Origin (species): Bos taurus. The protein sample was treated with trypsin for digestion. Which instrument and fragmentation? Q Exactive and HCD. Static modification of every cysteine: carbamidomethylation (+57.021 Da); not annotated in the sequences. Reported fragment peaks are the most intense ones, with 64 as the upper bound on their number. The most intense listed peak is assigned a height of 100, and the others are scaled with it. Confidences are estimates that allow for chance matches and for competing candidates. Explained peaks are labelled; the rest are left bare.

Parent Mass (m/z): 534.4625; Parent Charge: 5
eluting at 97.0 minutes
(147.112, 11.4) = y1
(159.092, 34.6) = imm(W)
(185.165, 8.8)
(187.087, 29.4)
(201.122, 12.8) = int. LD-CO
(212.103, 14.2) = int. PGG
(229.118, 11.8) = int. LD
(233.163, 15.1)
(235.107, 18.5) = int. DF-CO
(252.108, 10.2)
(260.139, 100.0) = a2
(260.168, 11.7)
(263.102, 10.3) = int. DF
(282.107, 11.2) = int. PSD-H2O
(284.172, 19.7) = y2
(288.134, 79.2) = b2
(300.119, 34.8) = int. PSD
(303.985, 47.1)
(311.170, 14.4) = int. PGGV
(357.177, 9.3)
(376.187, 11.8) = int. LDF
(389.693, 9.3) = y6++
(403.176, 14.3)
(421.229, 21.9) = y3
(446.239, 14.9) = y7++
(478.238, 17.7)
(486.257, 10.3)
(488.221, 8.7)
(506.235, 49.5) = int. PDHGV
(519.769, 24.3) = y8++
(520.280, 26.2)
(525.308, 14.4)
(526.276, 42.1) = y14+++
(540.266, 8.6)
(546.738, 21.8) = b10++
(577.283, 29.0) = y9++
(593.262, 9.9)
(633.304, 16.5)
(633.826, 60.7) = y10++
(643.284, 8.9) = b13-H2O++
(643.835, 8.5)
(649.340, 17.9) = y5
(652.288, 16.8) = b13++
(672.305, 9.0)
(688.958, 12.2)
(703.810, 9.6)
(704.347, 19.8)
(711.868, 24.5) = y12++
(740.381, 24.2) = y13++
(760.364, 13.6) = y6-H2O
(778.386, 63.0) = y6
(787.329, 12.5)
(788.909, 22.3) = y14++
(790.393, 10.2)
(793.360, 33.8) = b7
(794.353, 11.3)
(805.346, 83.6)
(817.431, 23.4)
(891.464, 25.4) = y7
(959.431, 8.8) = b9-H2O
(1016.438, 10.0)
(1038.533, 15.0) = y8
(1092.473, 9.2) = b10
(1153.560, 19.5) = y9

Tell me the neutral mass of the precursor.
2667.276 Da, which is the difference m/z − 1.00728 multiplied by 5.

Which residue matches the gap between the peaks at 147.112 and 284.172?
The observed gap, 137.060, agrees with the residue mass of histidine (H), 137.059.

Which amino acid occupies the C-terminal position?
Lysine, written K.

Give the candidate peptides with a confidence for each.
1) TWPDHGVPSDPGGVLDFLEEVHHK, 0.99

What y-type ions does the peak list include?
y1, y2, y3, y5, y6, y7, y8, y9, y10, y12, y13 and y14.

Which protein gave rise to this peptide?
Tyrosine-protein phosphatase non-receptor type (PTPN11, A0AAA9ST00), residues 427 to 450.

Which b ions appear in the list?
b2, b7, b10 and b13.